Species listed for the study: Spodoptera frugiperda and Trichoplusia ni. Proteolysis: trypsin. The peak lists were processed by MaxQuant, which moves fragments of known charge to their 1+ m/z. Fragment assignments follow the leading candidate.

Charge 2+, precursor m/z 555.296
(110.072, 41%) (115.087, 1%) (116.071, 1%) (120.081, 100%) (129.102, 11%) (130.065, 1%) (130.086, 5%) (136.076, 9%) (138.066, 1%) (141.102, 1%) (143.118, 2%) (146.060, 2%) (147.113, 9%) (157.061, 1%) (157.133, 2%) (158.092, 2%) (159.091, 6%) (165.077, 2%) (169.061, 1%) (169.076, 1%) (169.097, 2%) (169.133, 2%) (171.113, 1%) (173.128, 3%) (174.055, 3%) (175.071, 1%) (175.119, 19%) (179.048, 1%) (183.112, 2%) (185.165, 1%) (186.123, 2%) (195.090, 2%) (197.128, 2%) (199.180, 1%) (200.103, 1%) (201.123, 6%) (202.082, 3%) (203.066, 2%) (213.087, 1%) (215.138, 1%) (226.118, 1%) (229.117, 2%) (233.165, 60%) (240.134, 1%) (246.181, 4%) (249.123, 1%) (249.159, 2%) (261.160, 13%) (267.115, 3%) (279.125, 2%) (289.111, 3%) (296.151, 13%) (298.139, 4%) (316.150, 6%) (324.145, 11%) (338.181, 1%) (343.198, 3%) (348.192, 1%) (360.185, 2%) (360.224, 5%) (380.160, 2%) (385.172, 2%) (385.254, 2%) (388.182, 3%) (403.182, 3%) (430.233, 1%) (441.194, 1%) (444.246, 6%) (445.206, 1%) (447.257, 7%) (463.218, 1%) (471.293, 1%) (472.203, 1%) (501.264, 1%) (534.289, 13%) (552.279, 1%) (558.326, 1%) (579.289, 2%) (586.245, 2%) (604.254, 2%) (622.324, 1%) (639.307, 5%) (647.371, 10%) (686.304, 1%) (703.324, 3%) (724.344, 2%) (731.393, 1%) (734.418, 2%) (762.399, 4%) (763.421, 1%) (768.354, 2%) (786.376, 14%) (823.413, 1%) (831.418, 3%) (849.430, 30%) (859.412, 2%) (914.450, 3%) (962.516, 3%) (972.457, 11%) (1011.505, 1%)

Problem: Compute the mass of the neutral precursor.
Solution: Multiplying (m/z − 1.00728) by 2 gives a neutral mass of 1108.577 Da.

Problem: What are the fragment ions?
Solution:
- 147.11: y1 +K
- 246.18: y2 +V
- 360.22: y3 +N
- 447.26: y4 +S
- 534.29: y5 +S
- 647.37: y6 +I
- 762.40: y7 +D
- 849.43: y8 +S
- 962.52: y9 +L
- 261.16: b2 +FL
- 348.19: b3 +S
- 463.22: b4 +D
- 129.10: y1-H2O
- 130.09: y1-NH3
- 343.20: y3-NH3
- 430.23: y4-NH3
- 831.42: y8-H2O
- 445.21: b4-H2O
- 233.17: a2
- 157.06: SS-H2O internal
- 173.13: LS-CO internal
- 175.07: SS internal
- 183.11: LS-H2O internal
- 201.12: LS internal
- 202.08: SN internal
- 203.07: SD internal
- 229.12: DI internal
- 289.11: SSN internal
- 298.14: LSD-H2O internal
- 316.15: LSD internal
- 388.18: SSNV internal
- 403.18: SDIS internal
- 120.08: immonium F

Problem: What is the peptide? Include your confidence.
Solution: FLSDISSNVK - 99%

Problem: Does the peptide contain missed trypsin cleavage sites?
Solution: The peptide contains none.

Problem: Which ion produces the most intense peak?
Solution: Ion: immonium F. m/z: 120.081. Corresponds to the immonium ion of phenylalanine.

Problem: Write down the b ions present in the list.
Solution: b2, b3 and b4.

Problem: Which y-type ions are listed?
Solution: y1, y2, y3, y4, y5, y6, y7, y8 and y9.